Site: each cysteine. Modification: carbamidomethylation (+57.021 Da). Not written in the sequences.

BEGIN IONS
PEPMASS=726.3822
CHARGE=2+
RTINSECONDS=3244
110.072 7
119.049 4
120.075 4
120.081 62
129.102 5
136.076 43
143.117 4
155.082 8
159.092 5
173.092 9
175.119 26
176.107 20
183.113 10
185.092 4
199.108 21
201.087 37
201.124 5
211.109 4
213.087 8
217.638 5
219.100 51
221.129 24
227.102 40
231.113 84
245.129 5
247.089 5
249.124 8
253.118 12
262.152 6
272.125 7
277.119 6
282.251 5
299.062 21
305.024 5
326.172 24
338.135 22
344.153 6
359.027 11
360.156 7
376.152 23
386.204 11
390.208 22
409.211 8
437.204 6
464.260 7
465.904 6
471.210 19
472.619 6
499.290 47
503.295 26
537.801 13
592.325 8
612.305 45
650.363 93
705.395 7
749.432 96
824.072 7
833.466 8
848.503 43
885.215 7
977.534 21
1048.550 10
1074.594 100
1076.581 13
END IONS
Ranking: {"FTEPEVVFLQSR": "confident"}
Calculated mass: 1450.7456 Da
Cleavages seen: 10 of 11
Protein's organism: Homo sapiens
Assigned peaks: 120.081 imm(F); 175.119 y1; 199.108 internal EP-CO; 221.129 a2; 227.102 internal EP; 231.113 b2-H2O; 249.124 b2; 262.152 y2; 326.172 internal PEV; 360.156 b3-H2O; 390.208 y3; 503.295 y4; 537.801 y9²⁺; 650.363 y5; 749.432 y6; 848.503 y7; 977.534 y8; 1074.594 y9

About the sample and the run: Species of origin: Homo sapiens. Fragmentation = HCD.